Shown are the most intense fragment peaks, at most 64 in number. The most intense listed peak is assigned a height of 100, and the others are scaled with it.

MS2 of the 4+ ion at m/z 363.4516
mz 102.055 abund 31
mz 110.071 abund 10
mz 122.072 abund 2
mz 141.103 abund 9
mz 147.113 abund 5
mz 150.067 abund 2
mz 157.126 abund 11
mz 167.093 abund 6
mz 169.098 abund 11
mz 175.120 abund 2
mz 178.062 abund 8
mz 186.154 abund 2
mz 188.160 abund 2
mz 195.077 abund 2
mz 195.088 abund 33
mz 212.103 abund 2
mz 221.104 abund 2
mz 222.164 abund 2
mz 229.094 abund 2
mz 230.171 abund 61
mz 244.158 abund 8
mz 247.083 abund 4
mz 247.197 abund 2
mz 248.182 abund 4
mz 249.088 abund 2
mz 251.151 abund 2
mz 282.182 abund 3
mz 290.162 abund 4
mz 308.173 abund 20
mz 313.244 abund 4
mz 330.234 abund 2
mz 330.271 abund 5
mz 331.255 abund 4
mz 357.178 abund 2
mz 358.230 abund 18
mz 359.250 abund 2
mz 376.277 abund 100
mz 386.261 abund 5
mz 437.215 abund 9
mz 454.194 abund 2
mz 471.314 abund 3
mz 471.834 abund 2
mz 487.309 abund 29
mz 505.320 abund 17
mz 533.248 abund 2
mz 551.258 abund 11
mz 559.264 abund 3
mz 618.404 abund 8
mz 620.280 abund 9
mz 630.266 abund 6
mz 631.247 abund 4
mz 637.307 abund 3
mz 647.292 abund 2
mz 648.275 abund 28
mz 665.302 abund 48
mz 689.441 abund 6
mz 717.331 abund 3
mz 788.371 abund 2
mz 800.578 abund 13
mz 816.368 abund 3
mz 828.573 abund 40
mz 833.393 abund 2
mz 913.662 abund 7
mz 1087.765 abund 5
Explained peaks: y1 (376.277), y2 (505.320), y3 (618.404), y4 (689.441), b2 (195.088), b3 (308.173), b4 (437.215), b5 (551.258), b6 (665.302), b8 (833.393), y1-17 (359.250), y2-18 (487.309), y2-18(2+) (244.158), b3-18 (290.162), b5-18 (533.248), b6-18 (647.292), b6-17 (648.275), b8-17 (816.368), a2 (167.093), a6 (637.307), PA-28 internal (141.103), PA internal (169.098), NP internal (212.103), NN internal (229.094), HL internal (251.151), PAL internal (282.182), LEN internal (357.178), imm(E) (102.055), imm(H) (110.071), tag ion (230.171)
Suggested sequence: GHLENNPALEK[TMT6plex]
Posterior probability: 99%
PTMs: a TMT 6/10/11-plex tag on K11; Theoretical neutral mass: 1449.7779 Da; Explained intensity: 72%; Backbone bonds with an ion: 9 of 10; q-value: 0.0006; Precursor neutral mass: 1449.777 Da; Order not fixed by the main ion series: G1-H2

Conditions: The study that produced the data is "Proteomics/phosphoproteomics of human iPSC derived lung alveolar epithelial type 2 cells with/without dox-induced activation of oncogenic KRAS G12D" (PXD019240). Species of origin: Homo sapiens. The sample: strain: iPSC line with NKX2-1 GFP and SFTPC tdTomato reporters; material: iPSC-derived alveolar epithelial type 2 cells; genotype: doxycycline-inducible KRAS G12D in AAVS1; extract: whole proteome; tmt mix: doxycycline vs vehicle. Enzymatic digestion was performed using trypsin. MS used: Q Exactive HF-X. Fragments with a clear isotope pattern were recalculated as singly charged ions.